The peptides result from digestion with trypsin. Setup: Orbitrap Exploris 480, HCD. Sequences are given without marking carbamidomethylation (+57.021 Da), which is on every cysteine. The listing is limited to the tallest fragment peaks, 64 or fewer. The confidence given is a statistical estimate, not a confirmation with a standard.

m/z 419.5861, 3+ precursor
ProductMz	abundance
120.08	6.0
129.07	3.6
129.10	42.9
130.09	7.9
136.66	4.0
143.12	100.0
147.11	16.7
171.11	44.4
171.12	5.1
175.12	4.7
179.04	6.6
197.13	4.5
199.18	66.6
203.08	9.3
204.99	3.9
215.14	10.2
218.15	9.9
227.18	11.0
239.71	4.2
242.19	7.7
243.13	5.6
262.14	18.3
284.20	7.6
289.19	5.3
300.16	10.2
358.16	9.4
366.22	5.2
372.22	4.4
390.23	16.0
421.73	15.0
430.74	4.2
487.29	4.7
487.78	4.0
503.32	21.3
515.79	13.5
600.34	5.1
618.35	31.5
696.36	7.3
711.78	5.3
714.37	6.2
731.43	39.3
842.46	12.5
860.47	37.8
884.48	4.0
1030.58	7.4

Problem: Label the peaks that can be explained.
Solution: 129.10 y1-H2O | 130.09 y1-NH3 | 143.12 int LG-CO | 147.11 y1 | 171.11 int LG | 199.18 a2 | 215.14 int LE-CO | 227.18 b2 | 242.19 int LK | 243.13 int LE | 262.14 y2 | 284.20 b3 | 300.16 int GLE | 358.16 int ELD | 366.22 y6^2 | 372.22 y3-H2O | 390.23 y3 | 421.73 y7-H2O^2 | 430.74 y7^2 | 487.29 y8^2 | 503.32 y4 | 515.79 y9^2 | 600.34 y5-H2O | 618.35 y5 | 731.43 y6 | 842.46 y7-H2O | 860.47 y7 | 1030.58 y9

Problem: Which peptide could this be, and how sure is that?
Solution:
1) LLGLELDLKDK (confidence 0.99)

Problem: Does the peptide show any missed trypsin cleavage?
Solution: missed=1; after K9.

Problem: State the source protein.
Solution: Glutaredoxin-dependent peroxiredoxin (HID58_005456, A0ABQ8E8P8, Brassica napus), residues 155 to 165 (shared; other genes: 7).